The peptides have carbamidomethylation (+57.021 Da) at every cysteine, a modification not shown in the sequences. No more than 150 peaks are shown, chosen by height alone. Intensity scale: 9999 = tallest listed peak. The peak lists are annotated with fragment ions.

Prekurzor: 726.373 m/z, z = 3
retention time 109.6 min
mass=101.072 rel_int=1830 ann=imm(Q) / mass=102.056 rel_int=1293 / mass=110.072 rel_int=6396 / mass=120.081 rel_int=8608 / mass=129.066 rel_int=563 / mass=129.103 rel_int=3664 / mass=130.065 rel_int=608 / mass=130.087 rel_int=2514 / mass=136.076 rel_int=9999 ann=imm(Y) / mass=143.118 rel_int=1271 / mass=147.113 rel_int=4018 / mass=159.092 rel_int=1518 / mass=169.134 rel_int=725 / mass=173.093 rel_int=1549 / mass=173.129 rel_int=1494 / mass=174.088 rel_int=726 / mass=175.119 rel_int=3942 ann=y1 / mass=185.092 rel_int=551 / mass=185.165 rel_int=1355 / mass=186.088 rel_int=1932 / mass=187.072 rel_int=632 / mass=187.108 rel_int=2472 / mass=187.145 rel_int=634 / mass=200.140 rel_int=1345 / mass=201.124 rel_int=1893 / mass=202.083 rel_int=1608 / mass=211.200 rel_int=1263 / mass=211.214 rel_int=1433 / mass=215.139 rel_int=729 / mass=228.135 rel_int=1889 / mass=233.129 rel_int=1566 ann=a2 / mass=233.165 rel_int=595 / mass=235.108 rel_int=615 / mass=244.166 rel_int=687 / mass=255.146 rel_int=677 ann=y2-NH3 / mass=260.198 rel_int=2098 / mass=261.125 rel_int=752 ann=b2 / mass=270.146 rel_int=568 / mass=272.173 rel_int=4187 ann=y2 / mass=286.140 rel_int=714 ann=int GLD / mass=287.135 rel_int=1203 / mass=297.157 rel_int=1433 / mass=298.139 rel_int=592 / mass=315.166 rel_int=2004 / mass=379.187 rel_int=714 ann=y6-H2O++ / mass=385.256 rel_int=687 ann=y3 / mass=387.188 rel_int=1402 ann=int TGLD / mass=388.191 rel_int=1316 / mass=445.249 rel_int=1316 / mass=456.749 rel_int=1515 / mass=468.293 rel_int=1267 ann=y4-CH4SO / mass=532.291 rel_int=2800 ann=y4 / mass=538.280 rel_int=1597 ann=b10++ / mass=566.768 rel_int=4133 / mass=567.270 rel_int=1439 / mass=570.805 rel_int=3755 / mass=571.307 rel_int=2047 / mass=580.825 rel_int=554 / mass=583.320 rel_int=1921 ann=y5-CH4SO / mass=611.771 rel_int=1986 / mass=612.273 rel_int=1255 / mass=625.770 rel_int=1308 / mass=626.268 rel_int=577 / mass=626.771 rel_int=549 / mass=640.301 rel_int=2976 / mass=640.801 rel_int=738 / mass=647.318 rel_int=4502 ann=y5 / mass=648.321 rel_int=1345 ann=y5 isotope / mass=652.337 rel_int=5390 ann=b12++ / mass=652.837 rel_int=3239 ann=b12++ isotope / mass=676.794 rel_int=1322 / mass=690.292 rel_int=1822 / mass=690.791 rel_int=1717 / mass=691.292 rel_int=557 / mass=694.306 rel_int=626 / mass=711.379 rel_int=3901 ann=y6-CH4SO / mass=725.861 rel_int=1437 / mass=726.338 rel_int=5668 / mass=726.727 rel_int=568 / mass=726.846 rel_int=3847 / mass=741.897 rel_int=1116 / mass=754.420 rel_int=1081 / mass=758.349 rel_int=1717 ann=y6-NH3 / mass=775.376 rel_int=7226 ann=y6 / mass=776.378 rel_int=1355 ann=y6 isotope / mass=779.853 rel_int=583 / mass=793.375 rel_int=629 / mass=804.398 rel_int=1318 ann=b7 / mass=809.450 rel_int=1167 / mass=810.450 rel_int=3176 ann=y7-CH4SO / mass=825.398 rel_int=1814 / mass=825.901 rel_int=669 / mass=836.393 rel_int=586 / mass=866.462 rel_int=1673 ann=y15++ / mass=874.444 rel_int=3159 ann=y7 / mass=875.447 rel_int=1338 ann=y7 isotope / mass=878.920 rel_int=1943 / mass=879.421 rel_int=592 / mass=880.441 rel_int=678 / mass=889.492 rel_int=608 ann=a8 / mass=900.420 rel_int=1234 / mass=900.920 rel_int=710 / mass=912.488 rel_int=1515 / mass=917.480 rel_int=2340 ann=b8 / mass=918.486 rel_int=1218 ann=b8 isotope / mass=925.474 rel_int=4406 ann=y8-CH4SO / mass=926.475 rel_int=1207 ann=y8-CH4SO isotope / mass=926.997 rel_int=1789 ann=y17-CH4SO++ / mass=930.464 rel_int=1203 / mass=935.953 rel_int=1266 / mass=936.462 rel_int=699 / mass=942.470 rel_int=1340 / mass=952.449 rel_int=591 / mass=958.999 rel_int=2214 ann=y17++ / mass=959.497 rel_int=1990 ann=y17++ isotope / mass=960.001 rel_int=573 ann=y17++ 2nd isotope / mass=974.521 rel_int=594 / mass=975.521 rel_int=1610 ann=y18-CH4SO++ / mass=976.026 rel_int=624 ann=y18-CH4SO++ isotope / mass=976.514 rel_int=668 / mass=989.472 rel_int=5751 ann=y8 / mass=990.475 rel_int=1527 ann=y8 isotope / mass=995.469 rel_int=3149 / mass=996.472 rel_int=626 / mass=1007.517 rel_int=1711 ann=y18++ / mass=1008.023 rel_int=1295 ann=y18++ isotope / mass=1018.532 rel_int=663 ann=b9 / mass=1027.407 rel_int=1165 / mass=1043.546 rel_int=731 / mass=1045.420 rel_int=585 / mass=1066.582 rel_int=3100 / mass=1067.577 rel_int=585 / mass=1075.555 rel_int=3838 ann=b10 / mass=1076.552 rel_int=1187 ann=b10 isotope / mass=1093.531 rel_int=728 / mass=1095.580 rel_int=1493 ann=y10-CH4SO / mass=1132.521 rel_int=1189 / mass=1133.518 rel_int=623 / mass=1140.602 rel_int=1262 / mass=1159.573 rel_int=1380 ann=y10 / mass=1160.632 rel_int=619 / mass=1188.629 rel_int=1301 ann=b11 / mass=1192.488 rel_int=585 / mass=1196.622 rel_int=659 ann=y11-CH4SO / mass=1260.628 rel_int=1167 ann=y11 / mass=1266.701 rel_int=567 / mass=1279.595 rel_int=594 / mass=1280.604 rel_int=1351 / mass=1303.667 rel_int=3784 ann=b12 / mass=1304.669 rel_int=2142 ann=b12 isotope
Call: YPGQRTTLTGLDVQDM[Oxidation]LPR
P(correct): 0.99
PTMs: oxidation on M16
Chemical formula: C93H153N27O31S
Monoisotopic mass: 2176.0947 Da
Intensity explained: 45%
Source protein: Carbonic anhydrase 6 (CA6, P23280)
Location: 189-207
Observed mass: 2176.097 Da

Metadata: Taxon: Homo sapiens. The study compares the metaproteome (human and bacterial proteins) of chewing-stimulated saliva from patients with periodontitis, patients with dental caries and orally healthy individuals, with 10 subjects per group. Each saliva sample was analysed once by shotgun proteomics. Enzyme: trypsin. Fragmentation used: HCD.